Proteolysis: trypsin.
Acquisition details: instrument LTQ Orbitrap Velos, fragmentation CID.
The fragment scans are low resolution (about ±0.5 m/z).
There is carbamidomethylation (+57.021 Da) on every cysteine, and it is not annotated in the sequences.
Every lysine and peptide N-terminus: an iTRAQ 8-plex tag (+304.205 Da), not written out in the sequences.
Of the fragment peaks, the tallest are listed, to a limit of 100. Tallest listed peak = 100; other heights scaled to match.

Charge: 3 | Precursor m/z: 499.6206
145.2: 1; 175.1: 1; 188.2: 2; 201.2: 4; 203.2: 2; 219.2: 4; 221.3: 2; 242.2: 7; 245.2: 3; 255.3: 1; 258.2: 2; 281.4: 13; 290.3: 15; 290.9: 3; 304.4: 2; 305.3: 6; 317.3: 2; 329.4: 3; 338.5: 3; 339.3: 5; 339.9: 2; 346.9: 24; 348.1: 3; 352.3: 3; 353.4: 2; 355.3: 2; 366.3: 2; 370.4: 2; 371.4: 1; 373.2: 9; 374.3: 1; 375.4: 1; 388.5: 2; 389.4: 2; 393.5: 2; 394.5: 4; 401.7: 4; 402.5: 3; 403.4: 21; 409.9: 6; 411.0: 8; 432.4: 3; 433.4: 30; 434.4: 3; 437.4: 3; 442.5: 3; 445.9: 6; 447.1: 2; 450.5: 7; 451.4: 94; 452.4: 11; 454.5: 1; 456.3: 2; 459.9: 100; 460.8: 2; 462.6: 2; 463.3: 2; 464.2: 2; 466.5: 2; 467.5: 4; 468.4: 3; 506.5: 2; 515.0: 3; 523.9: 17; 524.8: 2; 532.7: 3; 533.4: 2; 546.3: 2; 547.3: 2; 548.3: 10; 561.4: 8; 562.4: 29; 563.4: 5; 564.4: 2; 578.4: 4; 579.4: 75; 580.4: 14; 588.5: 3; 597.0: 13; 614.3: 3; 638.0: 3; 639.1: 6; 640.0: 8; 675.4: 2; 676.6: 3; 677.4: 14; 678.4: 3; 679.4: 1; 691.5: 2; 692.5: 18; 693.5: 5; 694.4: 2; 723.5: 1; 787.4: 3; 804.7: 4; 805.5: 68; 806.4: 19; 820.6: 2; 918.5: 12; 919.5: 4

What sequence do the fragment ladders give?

Neutral precursor mass: 1495.840 Da, from m/z 499.6206 at charge 3+.

y series, read from the C-terminus, beginning at water plus a proton (19.018):
y1 451.4: +432.4 = K(+304.21)
y2 579.4: +128.0 = Q
y3 692.5: +113.1 = L/I
The whole peptide (MH+) lies 804.3 above the last y ion, matching unidentified residues

b series from the N-terminal end, starting value H+ (1.007):
b2 548.3: +547.3 = a gap (could be D + Q, or E + N, or G + W, or R + S, after taking off the terminal +304.21, in either order)
b3 677.4: +129.1 = E
b4 805.5: +128.1 = Q
b5 918.5: +113.0 = L/I
Subtracting water and the last b ion from MH+: 560.3 = a gap (could be K(+304.21) + Q, in either order)

Combined: <547.3>EQLQK. These steps give only the mass of each gap. I and L are not distinguished.

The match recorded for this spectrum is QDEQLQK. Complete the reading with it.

Gap 547.3 -> (itraq8)-QD (547.291)
Peptide mass: 1495.846 Da (calculated).

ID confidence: very strong
Annotation: {"459.9": "b5 2+", "451.4": "y1", "579.4": "y2", "805.5": "b4", "433.4": "b1 or y1-H2O", "562.4": "y2-NH3", "346.9": "y3 2+", "403.4": "b4 2+", "806.4": "b4 iso1", "692.5": "y3", "523.9": "b6 2+ or y6-H2O 2+", "290.3": "y2 2+", "677.4": "b3", "580.4": "y2 iso1", "918.5": "b5", "452.4": "y1 iso1", "548.3": "b2", "561.4": "y2-H2O", "411.0": "y4 2+", "693.5": "y3 iso1", "563.4": "y2-NH3 iso1", "919.5": "b5 iso1", "678.4": "b3 iso1", "787.4": "b4-H2O"}